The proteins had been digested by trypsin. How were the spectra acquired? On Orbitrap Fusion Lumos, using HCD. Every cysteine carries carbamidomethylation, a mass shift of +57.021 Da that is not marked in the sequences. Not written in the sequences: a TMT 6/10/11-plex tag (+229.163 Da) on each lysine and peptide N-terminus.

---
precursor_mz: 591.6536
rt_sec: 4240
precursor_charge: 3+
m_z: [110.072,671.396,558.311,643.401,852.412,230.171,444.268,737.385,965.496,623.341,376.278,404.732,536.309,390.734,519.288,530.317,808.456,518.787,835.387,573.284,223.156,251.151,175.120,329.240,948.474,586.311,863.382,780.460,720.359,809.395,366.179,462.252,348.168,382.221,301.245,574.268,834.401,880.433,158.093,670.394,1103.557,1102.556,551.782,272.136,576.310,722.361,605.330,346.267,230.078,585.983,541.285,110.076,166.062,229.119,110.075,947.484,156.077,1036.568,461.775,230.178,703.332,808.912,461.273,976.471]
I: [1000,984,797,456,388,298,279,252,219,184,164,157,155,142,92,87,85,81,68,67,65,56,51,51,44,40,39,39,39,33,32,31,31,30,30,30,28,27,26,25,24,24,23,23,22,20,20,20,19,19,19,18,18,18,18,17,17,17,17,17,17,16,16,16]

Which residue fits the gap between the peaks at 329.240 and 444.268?
That is a gap of 115.028, so it matches aspartate (D) (residue mass 115.027).

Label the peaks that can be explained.
376.278  y1 +K
536.309  y2 +C
623.341  y3 +S
737.385  y4 +N
852.412  y5 +D
965.496  y6 +L
1102.556  y7 +H
551.782  y7++
329.240  b1 +V
444.268  b2 +D
558.311  b3 +N
671.396  b4 +L
808.456  b5 +H
404.732  b5++
461.273  b6++ +L
1036.568  b7 +D
518.787  b7++
605.330  y3-H2O
720.359  y4-NH3
834.401  y5-H2O
835.387  y5-NH3
947.484  y6-H2O
948.474  y6-NH3
541.285  b3-NH3
301.245  a1
530.317  a3
643.401  a4
780.460  a5
585.983  p-NH3+++
223.156  internal LH-CO
229.119  internal LD
230.078  internal DN
251.151  internal LH
366.179  internal HLD
110.072  Imm-H
230.171  intact tag
461.775  b6++ isotope
519.288  b7++ isotope
1103.557  y7 isotope

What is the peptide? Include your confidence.
1) VDNLHLDNSCK	99%

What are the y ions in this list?
y1, y2, y3, y4, y5, y6 and y7.

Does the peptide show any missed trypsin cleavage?
No missed sites.